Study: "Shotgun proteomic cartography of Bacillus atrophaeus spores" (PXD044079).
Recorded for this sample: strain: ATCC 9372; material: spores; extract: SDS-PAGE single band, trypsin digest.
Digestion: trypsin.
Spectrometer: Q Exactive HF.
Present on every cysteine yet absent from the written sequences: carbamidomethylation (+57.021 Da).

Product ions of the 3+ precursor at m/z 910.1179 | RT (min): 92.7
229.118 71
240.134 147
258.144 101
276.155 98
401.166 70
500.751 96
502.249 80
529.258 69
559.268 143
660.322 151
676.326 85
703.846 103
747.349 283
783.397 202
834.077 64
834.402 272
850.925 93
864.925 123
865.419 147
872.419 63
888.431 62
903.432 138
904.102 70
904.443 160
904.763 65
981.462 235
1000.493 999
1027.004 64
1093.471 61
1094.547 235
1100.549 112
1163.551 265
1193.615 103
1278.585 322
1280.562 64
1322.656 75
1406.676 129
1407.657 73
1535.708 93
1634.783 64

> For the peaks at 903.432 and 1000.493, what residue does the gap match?
Measured gap 97.061 versus residue mass 97.053: a match to proline (P).

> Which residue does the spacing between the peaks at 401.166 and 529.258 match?
The difference is 128.092, which corresponds to lysine (K), residue mass 128.095.

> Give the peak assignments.
276.155 y_2, 502.249 y_4, 559.268 y_5, 660.322 y_6, 747.349 y_7, 903.432 y_9, 1000.493 y_10, 500.751 y_10^2, 1163.551 y_11, 1278.585 y_12, 1406.676 y_13, 703.846 y_13^2, 1535.708 y_14, 1634.783 y_15, 1027.004 y_19^2, 1100.549 y_20^2, 834.077 y_23^3, 872.419 y_24^3, 229.118 b_2, 401.166 b_4, 529.258 b_5, 676.326 b_6, 834.402 b_8, 981.462 b_9, 1094.547 b_10, 1193.615 b_11, 1322.656 b_12, 783.397 b_14^2, 864.925 b_15^2, 865.419 y_16-H2O^2, 258.144 a_3, 904.102 precursor-H2O^3, 904.443 precursor-NH3^3

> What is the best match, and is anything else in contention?
IDGDKFSAFIVEKDYPGVSTGPEEK
Assignment confidence: firm, 99%